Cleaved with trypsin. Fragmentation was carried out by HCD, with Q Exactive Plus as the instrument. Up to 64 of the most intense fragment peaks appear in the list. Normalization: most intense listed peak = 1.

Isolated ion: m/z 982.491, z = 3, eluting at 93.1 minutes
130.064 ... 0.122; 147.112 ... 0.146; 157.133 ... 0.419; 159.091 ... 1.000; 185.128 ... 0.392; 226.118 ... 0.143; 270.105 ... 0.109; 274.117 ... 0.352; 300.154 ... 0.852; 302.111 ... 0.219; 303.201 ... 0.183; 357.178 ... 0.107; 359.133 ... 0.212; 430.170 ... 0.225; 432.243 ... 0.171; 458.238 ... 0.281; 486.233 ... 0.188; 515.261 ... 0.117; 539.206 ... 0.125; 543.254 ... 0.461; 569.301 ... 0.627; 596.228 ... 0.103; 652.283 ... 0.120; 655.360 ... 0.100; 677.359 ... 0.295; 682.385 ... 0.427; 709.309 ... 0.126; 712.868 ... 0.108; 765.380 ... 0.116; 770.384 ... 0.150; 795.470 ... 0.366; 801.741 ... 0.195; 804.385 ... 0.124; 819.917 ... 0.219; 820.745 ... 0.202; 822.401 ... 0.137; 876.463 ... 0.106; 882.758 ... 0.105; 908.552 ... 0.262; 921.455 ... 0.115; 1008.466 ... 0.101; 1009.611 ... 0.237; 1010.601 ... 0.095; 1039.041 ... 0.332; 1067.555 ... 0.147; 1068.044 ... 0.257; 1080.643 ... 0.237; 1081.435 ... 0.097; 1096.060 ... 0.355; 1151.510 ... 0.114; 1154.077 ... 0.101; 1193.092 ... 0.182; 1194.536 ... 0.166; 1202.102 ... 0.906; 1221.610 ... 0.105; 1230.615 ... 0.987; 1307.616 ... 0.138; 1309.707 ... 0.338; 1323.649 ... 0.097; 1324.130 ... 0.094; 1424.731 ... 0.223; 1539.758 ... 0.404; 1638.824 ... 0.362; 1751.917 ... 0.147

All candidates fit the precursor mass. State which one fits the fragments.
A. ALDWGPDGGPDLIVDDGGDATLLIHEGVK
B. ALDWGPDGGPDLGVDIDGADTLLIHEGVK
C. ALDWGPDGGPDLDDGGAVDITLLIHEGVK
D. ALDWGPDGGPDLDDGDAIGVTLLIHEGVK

It's A: ALDWGPDGGPDLIVDDGGDATLLIHEGVK.

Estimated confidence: secure
Peaks accounted for: 147.112 [y1 +K], 303.201 [y3 +GV], 432.243 [y4 +E], 569.301 [y5 +H], 682.385 [y6 +I], 795.470 [y7 +L], 908.552 [y8 +L], 1080.643 [y10 +AT], 1309.707 [y13 +GGD], 655.360 [y13²⁺], 1424.731 [y14 +D], 712.868 [y14²⁺], 1539.758 [y15 +D], 770.384 [y15²⁺], 1638.824 [y16 +V], 819.917 [y16²⁺], 1751.917 [y17 +I], 876.463 [y17²⁺], 1039.041 [y20²⁺ +PDL], 1067.555 [y21²⁺ +G], 1096.060 [y22²⁺ +G], 1202.102 [y24²⁺ +PD], 1230.615 [y25²⁺ +G], 1323.649 [y26²⁺ +W], 185.128 [b2 +AL], 300.154 [b3 +D], 486.233 [b4 +W], 543.254 [b5 +G], 1194.536 [b12], 1307.616 [b13 +I], 1193.092 [y24-H2O²⁺], 1221.610 [y25-H2O²⁺], 157.133 [a2], 458.238 [a4], 515.261 [a5], 270.105 [int GPD], 274.117 [int DW-CO], 302.111 [int DW], 359.133 [int DWG], 539.206 [int PDGGPD], 159.091 [imm. W]